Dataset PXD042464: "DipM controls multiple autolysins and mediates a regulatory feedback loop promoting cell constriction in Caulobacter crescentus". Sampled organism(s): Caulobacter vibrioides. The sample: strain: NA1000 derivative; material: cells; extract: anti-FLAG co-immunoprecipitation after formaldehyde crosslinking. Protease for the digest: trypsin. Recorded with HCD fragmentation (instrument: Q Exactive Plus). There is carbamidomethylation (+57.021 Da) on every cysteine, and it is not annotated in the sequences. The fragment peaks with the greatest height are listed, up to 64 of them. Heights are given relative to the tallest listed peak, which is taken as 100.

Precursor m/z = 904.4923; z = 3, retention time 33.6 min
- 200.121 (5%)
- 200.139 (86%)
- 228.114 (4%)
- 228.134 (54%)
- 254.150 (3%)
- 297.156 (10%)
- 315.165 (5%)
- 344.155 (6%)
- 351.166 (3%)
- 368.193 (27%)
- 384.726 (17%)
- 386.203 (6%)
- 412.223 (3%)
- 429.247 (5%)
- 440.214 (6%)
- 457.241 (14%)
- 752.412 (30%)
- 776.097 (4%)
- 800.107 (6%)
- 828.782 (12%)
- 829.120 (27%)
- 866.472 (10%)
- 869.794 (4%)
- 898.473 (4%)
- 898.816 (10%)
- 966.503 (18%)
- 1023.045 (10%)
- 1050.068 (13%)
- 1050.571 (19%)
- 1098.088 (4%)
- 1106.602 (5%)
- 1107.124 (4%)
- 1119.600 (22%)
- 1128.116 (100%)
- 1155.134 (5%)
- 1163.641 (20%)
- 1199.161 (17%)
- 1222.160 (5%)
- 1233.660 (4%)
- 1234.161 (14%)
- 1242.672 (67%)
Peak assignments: 384.726 (y7^2); 866.472 (y16^2); 966.503 (y18^2); 1023.045 (y19^2); 1128.116 (y21^2); 1163.641 (y22^2); 1199.161 (y23^2); 1242.672 (y24^2); 828.782 (y24^3); 228.134 (b2); 315.165 (b3); 386.203 (b4); 457.241 (b5); 1233.660 (b24^2); 1119.600 (y21-NH3^2); 1155.134 (y22-NH3^2); 1234.161 (y24-NH3^2); 297.156 (b3-H2O); 368.193 (b4-H2O); 440.214 (b5-NH3); 200.139 (a2); 429.247 (a5); 898.473 (parent-H2O^3); 898.816 (parent-NH3^3); 829.120 (y24^3 M+1)
Suggested sequence: NISAAPLIAETSRPAPQPEPARPTAR
Est. probability: 0.90
Elemental formula: C117H195N37O37; Bonds covered: 9 of 25; Taxon: Caulobacter vibrioides